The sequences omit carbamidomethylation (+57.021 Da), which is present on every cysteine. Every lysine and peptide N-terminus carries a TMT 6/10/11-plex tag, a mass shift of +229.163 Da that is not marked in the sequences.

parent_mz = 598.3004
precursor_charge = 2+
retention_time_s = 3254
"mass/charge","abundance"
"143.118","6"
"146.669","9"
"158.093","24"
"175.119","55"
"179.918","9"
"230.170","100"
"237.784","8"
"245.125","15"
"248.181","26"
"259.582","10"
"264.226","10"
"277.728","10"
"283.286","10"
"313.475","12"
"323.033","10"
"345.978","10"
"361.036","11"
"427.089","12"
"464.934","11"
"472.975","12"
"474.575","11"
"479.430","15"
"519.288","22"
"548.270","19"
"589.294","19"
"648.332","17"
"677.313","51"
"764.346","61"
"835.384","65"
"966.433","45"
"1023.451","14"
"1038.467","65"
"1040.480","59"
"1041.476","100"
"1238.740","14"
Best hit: SCAESAVSR
Certainty: 0.98
Could also be: none
Mods: only the fixed ones
Calculated mass: 1194.5866 Da
Error: -0.3 ppm
Explained intensity: 47%
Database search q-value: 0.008
Order not fixed by the main ion series: S1-A3, V7-S8
Ion assignments: y1-NH3 158.093, y1 175.119, cleaved tag 230.170, y2-NH3 245.125, y5 519.288, b3 548.270, precursor-H2O 2+ 589.294, y6 648.332, b4 677.313, b5 764.346, b6 835.384

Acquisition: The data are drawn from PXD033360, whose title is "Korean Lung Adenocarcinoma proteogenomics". Sample origin: Homo sapiens. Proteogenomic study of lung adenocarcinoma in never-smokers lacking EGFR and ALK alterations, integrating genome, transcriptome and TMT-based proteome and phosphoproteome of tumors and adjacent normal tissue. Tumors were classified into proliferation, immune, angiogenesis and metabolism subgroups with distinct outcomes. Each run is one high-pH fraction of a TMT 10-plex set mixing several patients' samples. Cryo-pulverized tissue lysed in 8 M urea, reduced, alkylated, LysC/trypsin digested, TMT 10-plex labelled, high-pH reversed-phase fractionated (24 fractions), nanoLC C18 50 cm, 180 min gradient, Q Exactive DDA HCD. Sample conditions: material: lung tissue; clinical group: never-smoker lung adenocarcinoma without EGFR or ALK alteration; extract: tryptic peptides, high-pH reversed-phase fraction, global proteome; fraction: 12. The digesting enzyme was trypsin. MS instrument: Q Exactive | fragmentation: HCD.